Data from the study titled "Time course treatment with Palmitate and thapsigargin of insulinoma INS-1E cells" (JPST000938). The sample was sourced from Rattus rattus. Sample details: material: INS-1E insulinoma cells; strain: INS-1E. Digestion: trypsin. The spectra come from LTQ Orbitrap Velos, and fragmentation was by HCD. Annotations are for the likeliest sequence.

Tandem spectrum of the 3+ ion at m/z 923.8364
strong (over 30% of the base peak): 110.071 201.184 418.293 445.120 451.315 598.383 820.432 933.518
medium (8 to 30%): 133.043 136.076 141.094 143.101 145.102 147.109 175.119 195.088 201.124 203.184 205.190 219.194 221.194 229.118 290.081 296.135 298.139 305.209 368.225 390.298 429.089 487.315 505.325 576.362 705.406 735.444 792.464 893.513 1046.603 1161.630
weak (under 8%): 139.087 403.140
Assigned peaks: y1 451.315, y2 598.383, y3 735.444, y3^2+ 368.225, y4 792.464, y5 893.513, b1 418.293, b2 505.325, b3 576.362, b4 705.406, b5 820.432, b6 933.518, b7 1046.603, b8 1161.630, b2-H2O 487.315, a1 390.298, internal GH 195.088, internal TV 201.124, internal DL 229.118, internal C(cam)E 290.081, internal TGH 296.135, internal SAED 403.140, imm H 110.071, imm C(cam) 133.043, whole tag 305.209
Sequence: (itraq8)-ISAEDLIDLC(cam)ELTVTGHFK(itraq8)
Est. probability: 99%
Could also be: none
Modified residues: an iTRAQ 8-plex tag on the N-terminus, carbamidomethylation on C10 and an iTRAQ 8-plex tag on K19
Theoretical neutral mass: 2768.4880 Da
Cleavages seen: 13 of 18
Observed mass: 2768.487 Da
Stretches of unproven order: L9-V14